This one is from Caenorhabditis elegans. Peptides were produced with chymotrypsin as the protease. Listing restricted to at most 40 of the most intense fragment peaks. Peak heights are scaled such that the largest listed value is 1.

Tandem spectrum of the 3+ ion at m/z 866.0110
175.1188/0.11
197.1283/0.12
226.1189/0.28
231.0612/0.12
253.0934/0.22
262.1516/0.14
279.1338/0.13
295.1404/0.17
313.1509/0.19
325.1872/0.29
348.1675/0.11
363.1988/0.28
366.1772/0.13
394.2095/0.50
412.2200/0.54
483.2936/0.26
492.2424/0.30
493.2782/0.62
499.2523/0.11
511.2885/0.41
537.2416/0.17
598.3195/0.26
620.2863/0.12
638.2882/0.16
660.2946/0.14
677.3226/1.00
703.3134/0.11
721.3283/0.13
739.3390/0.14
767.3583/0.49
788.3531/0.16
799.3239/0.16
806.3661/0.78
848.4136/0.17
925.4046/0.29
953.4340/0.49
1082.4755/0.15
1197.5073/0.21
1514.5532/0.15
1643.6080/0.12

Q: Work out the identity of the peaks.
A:
- 175.1188: y1
- 262.1516: y2
- 363.1988: y3
- 492.2424: y4
- 677.3226: y6
- 806.3661: y7
- 953.4340: y8
- 1082.4755: y9
- 1197.5073: y10
- 253.0934: b2
- 366.1772: b3
- 537.2416: b5
- 638.2882: b6
- 739.3390: b7
- 925.4046: b9
- 1514.5532: b14
- 1643.6080: b15
- 660.2946: y6-NH3
- 788.3531: y7-H2O
- 348.1675: b3-H2O
- 721.3283: b7-H2O
- 231.0612: DD internal

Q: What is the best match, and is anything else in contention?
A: HDLGNTTGEEDDDDEFEGQETSR, probability 99%

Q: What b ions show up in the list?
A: b2, b3, b5, b6, b7, b9, b14 and b15.